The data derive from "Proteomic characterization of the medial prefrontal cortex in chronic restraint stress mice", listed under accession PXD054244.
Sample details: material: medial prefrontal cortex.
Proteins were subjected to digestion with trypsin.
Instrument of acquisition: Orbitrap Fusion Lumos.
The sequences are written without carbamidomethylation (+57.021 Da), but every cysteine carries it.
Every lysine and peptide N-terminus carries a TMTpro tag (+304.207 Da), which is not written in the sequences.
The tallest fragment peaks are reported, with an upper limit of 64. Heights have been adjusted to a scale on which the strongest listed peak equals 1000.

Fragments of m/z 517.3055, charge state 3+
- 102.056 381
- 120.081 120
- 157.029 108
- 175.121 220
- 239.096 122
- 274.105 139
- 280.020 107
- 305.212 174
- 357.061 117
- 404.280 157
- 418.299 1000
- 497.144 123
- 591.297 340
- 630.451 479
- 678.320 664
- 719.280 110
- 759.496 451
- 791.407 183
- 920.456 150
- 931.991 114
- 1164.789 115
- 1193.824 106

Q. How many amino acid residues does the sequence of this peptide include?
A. Residue count: 11.

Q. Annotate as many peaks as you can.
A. 418.299 = b1, 678.320 = y6, 630.451 = b3, 759.496 = b4, 102.056 = imm(E), 591.297 = y5, 175.121 = y1, 791.407 = y7, 305.212 = intact tag, 920.456 = y8, 274.105 = internal SGE

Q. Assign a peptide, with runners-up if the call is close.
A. LVLELSGEMVR
ID confidence: 99%
Competing matches: none